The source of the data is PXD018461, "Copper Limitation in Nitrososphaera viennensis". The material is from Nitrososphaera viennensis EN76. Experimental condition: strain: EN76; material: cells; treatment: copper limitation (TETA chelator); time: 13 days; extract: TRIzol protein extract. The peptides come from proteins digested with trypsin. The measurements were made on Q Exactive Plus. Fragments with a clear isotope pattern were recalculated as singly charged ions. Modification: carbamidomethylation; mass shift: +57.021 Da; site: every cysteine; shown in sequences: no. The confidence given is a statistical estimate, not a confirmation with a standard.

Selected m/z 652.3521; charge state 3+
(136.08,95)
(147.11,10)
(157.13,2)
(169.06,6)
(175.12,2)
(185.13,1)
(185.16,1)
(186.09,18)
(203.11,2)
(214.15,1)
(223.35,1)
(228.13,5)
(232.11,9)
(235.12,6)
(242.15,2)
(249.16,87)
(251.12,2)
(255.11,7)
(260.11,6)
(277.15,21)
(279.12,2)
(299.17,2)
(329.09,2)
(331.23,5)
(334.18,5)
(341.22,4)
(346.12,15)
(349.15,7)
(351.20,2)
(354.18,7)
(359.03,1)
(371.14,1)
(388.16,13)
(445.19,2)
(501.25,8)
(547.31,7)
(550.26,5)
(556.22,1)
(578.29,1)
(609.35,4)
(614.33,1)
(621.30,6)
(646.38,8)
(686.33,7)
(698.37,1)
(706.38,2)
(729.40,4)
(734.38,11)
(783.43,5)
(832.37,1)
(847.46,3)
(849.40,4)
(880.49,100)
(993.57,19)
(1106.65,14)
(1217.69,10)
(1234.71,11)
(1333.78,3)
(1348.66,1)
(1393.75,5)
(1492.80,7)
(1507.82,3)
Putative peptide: YLGQCVQIIPHVTDAIK 0.99
PTMs: only the fixed ones; Molecular formula: C88H143N23O25S; Theoretical neutral mass: 1954.0346 Da; Mass error: -0.1 ppm; Backbone bonds with an ion: 12 of 16; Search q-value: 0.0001; Protein match: CTP synthase (pyrG, A0A060HNG8); Observed mass: 1954.034 Da; Order not fixed by the main ion series: Y1-L2, Q4-C5, T13-D14, A15-I16
Matched peaks:
- y1, 147.11
- y3, 331.23
- y5, 547.31
- y6, 646.38
- y7, 783.43
- y8, 880.49
- y9, 993.57
- y10, 1106.65
- y11, 1234.71
- y12, 1333.78
- b2, 277.15
- b3, 334.18
- b7, 849.40
- y11-NH3, 1217.69
- y11-NH3(2+), 609.35
- b7-NH3, 832.37
- a2, 249.16
- int(AI-CO), 157.13
- int(AI), 185.13
- int(GQ), 186.09
- int(QI-CO), 214.15
- int(VQ), 228.13
- int(CV-CO), 232.11
- int(PH), 235.12
- int(QI), 242.15
- int(CV), 260.11
- int(LGQ), 299.17
- int(VQI), 341.22
- int(GQC), 346.12
- int(QCV), 388.16
- int(GQCV), 445.19
- int(CVQI), 501.25
- int(PHVTD), 550.26
- int(PHVTDA), 621.30
- imm. Y, 136.08